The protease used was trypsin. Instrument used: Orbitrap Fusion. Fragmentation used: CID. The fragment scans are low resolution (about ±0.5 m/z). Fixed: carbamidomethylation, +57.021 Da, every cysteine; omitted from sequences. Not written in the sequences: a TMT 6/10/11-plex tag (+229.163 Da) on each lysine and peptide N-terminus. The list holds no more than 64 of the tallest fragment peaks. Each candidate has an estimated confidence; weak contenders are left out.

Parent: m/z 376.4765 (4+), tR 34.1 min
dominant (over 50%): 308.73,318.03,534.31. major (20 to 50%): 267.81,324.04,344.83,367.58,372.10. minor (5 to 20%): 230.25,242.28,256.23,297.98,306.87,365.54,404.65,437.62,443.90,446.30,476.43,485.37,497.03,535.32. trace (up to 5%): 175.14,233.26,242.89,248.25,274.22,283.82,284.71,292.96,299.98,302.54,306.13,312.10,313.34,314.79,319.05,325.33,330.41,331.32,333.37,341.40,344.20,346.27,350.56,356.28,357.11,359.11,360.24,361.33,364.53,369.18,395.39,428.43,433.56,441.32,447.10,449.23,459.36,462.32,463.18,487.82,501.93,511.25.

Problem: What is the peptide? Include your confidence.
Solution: GSHTKPYVR
Confidence in the match: good

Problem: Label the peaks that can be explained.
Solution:
| m/z | ion |
|---|---|
| 175.14 | y1 |
| 267.81 | y4^2 |
| 274.22 | y2 |
| 306.87 | b4^2 |
| 324.04 | b5^3 |
| 346.27 | a2 |
| 372.10 | p-H2O^4 |
| 443.90 | b8^3 |
| 446.30 | y5^2 |
| 476.43 | b5-H2O^2 |
| 485.37 | b5^2 |
| 497.03 | y6^2 |
| 511.25 | b3 |
| 534.31 | y4 |
| 535.32 | y4 iso1 |